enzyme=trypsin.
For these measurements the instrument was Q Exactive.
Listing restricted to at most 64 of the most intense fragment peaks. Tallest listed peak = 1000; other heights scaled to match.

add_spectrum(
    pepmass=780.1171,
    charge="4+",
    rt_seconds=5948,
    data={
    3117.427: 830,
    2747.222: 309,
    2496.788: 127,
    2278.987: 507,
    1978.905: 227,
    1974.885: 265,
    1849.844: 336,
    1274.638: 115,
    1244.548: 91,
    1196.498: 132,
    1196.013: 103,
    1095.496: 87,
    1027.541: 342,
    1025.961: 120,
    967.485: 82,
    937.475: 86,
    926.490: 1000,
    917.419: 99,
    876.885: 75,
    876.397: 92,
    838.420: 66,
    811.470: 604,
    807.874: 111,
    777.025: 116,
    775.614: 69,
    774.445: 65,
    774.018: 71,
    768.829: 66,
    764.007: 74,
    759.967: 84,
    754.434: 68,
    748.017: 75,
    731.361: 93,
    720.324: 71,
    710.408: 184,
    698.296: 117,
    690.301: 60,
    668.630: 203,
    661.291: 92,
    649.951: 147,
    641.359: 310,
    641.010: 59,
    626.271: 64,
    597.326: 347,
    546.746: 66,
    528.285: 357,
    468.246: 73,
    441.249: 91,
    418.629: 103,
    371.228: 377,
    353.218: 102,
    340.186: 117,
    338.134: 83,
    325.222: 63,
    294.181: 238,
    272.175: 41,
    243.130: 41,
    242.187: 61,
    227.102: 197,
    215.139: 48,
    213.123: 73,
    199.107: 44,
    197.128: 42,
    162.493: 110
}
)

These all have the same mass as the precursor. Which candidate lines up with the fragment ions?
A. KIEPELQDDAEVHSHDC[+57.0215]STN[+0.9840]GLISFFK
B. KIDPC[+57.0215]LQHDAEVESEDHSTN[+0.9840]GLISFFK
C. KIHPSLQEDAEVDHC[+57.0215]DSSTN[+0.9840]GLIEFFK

Choice A (KIEPELQDDAEVHSHDC[+57.0215]STN[+0.9840]GLISFFK).

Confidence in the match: 99%
Explained peaks: [(199.107, "int EP-CO"), (227.102, "int EP"), (242.187, "b(2)"), (294.181, "y(2)"), (340.186, "int IEP"), (353.218, "b(3)-H2O"), (371.228, "b(3)"), (441.249, "y(3)"), (468.246, "b(8)-H2O++"), (528.285, "y(4)"), (597.326, "b(5)"), (641.359, "y(5)"), (668.630, "b(17)+++"), (698.296, "int PELQDD"), (710.408, "b(6)"), (775.614, "parent-H2O++++"), (811.470, "y(7)"), (926.490, "y(8)"), (1027.541, "y(9)"), (1196.013, "y(21)-NH3++"), (1849.844, "y(16)"), (1978.905, "y(17)"), (2747.222, "y(24)"), (3117.427, "parent")]